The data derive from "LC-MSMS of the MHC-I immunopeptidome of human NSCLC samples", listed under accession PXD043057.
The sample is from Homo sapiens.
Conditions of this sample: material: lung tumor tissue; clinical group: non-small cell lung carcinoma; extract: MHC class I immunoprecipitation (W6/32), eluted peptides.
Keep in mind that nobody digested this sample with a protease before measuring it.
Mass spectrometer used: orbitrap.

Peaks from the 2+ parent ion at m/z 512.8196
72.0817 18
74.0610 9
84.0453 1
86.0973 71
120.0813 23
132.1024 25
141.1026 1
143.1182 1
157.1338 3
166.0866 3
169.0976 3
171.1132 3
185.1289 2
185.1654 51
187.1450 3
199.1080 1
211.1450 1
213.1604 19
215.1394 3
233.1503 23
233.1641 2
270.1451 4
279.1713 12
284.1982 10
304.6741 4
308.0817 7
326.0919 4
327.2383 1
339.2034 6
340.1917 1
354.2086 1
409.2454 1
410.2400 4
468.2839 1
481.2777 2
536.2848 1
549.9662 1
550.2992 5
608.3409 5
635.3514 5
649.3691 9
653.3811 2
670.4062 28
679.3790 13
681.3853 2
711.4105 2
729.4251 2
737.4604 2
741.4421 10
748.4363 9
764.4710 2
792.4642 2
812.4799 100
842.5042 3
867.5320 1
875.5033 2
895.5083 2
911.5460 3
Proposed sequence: LVAAPRWVL
How sure: confident
Competing matches: none
Modified residues: none
Formula: C50H81N13O10
Theoretical neutral mass: 1023.6229 Da
Share of listed intensity explained: 66%
Backbone bonds with an ion: 5 of 8
Peak assignments: immonium V = 72.0817 | immonium L/I = 86.0973 | y1 = 132.1024 | int. AP-CO = 141.1026 | int. VA-CO = 143.1182 | int. AP = 169.0976 | int. VA = 171.1132 | a2 = 185.1654 | b2 = 213.1604 | b3 = 284.1982 | int. VAAP = 339.2034 | y5-NH3 = 653.3811 | y5 = 670.4062 | y6 = 741.4421 | y7 = 812.4799 | y8 = 911.5460